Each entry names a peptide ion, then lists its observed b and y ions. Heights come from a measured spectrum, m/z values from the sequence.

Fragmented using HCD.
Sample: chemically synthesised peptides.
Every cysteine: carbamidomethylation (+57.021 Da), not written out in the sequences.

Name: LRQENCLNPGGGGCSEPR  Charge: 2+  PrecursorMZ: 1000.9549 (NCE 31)
175.119 Th / 12 (y1), 272.172 Th / 100 (y2), 527.294 Th / 17 (b4),
641.337 Th / 6 (b5), 819.341 Th / 8 (y8), 876.363 Th / 7 (y9),
914.451 Th / 10 (b7), 944.413 Th / 7 (y17++), 973.416 Th / 63 (y10),
1028.494 Th / 38 (b8), 1087.458 Th / 20 (y11), 1182.568 Th / 7 (b10),
1200.543 Th / 8 (y12), 1474.616 Th / 17 (y14), 1729.738 Th / 67 (b16)

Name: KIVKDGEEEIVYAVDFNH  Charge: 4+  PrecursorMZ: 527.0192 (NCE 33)
156.077 Th / 100 (y1), 209.098 Th / 1 (y3++), 242.186 Th / 4 (b2),
266.611 Th / 1 (y4++), 270.120 Th / 19 (y2), 316.145 Th / 4 (y5++),
341.255 Th / 14 (b3), 351.664 Th / 1 (y6++), 385.724 Th / 1 (b7++),
417.188 Th / 13 (y3), 450.245 Th / 2 (b8++), 469.350 Th / 2 (b4),
492.264 Th / 1 (b13+++), 514.767 Th / 24 (b9++), 525.287 Th / 1 (b14+++),
532.215 Th / 37 (y4), 571.309 Th / 26 (b10++), 620.843 Th / 12 (b11++),
631.283 Th / 18 (y5), 702.321 Th / 11 (y6), 770.441 Th / 3 (b7),
865.384 Th / 4 (y7), 899.483 Th / 1 (b8), 1028.526 Th / 8 (b9),
1141.610 Th / 3 (b10), 1240.678 Th / 1 (b11)

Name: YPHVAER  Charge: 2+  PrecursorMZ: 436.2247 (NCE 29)
175.119 Th / 10 (y1), 261.123 Th / 5 (b2), 304.162 Th / 1 (y2),
306.167 Th / 100 (y5++), 354.693 Th / 49 (y6++), 375.199 Th / 28 (y3),
398.182 Th / 4 (b3), 474.267 Th / 43 (y4), 497.251 Th / 1 (b4),
611.326 Th / 34 (y5), 697.330 Th / 1 (b6), 708.379 Th / 8 (y6)

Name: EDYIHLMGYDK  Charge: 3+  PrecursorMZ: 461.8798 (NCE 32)
147.113 Th / 30 (y1), 213.105 Th / 1 (y3++), 241.616 Th / 1 (y4++),
245.077 Th / 3 (b2), 262.140 Th / 35 (y2), 307.136 Th / 1 (y5++),
408.140 Th / 1 (b3), 425.203 Th / 9 (y3), 432.208 Th / 100 (y7++),
482.225 Th / 52 (y4), 488.750 Th / 27 (y8++), 570.281 Th / 10 (y9++),
613.265 Th / 43 (y5), 627.795 Th / 6 (y10++), 726.349 Th / 43 (y6),
863.408 Th / 20 (y7), 976.492 Th / 2 (y8)